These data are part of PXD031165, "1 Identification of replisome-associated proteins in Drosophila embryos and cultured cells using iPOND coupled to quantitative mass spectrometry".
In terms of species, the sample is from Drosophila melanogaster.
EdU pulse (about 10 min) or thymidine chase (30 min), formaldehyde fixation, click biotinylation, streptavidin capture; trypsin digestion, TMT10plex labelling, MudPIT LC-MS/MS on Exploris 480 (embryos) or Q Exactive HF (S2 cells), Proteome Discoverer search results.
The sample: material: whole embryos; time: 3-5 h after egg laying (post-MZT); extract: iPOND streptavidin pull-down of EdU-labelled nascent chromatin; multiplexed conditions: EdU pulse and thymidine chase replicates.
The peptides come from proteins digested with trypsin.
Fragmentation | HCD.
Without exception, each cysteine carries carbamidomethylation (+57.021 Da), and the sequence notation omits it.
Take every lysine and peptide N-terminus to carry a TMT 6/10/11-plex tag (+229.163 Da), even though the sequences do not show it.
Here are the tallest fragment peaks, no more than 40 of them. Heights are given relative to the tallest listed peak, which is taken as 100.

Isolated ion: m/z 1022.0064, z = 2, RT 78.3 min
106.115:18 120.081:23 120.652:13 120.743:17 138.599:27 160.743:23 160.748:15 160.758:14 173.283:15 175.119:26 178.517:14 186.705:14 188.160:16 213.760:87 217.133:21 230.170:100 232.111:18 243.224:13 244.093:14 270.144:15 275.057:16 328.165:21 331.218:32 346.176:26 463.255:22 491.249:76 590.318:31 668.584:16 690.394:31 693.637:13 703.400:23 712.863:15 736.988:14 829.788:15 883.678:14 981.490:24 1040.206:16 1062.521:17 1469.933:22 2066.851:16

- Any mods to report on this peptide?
  The answer is no.

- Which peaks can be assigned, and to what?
  175.119 -> y1 +R, 690.394 -> y6, 1062.521 -> y9 +NEE, 331.218 -> b1 +T, 491.249 -> b2 +C, 590.318 -> b3 +V, 703.400 -> b4 +I, 981.490 -> b6 +YD, 463.255 -> a2, 328.165 -> internal PFT-H2O, 346.176 -> internal PFT, 120.081 -> immonium F, 230.170 -> cleaved tag

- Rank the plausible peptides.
  #1 TCVIYDNEEPFTIGR: 0.99

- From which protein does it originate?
  transketolase (Tkt, Q9VHN7), residues 481 to 495.